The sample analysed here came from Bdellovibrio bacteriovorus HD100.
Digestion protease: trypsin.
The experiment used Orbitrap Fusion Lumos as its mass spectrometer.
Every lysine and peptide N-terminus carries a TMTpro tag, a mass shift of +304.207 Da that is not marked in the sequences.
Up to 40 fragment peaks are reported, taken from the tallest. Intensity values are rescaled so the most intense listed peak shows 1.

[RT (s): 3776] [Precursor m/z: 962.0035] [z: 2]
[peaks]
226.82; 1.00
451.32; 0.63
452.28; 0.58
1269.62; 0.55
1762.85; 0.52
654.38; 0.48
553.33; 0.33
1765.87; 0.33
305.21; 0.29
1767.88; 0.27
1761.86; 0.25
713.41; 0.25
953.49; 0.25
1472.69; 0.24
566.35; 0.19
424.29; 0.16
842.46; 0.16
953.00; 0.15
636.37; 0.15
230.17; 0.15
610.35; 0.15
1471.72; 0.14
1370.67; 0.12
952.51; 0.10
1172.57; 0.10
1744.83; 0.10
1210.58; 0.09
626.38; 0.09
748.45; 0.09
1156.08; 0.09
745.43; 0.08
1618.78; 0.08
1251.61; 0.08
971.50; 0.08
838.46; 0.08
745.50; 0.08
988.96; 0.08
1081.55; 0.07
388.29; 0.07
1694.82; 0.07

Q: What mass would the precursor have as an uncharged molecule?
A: 1921.992 Da, obtained as 2 × (m/z − 1.00728).

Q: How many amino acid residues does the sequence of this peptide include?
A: The peptide is 11 residues long.

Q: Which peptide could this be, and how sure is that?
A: FTTPSNEEFDK (99%)

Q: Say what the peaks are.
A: 305.21: cleaved tag | 424.29: a1 | 451.32: y1 | 452.28: b1 | 553.33: b2 | 566.35: y2 | 626.38: a3 | 636.37: b3-H2O | 654.38: b3 | 713.41: y3 | 838.46: b5 | 842.46: y4 | 952.51: b6 | 953.00: prec-H2O++ | 953.49: prec-NH3++ | 971.50: y5 | 1081.55: b7 | 1172.57: y7 | 1210.58: b8 | 1251.61: y8-H2O | 1269.62: y8 | 1370.67: y9 | 1471.72: y10 | 1472.69: b10

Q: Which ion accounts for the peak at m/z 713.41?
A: m/z 713.41 = y3; the last 3 residues (FDK), charge 1+.